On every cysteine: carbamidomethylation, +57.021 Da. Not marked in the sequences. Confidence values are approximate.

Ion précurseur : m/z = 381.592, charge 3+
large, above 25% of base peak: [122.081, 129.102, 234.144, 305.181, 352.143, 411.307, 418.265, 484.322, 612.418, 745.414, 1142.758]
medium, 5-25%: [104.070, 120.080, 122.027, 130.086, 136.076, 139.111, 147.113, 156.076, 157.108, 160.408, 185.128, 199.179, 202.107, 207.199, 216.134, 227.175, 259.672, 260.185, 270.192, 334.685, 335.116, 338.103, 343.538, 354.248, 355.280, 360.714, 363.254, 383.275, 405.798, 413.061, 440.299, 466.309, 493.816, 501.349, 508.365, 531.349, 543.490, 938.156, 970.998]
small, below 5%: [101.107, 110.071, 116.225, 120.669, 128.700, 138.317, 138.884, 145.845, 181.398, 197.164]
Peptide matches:
  RLLTKLLASK, 0.99
Calculated monoisotopic mass: 1141.7547 Da
Share of listed intensity explained: 45%
Cleavages seen: 8 of 9
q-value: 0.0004
Measured neutral mass: 1141.754 Da
Fragment assignments: 101.107 immonium K, 129.102 y1-H2O, 130.086 y1-NH3, 147.113 y1, 216.134 y2-H2O, 234.144 y2, 270.192 b2, 305.181 y3, 354.248 b6-H2O^2, 355.280 a3, 363.254 b6^2, 383.275 b3, 418.265 y4, 466.309 b4-H2O, 484.322 b4, 531.349 y5, 612.418 b5, 1142.758 precursor

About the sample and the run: The sample was prepared from Homo sapiens. The peptides went into the measurement without being digested by a protease. MS/MS acquired on Orbitrap Fusion Lumos.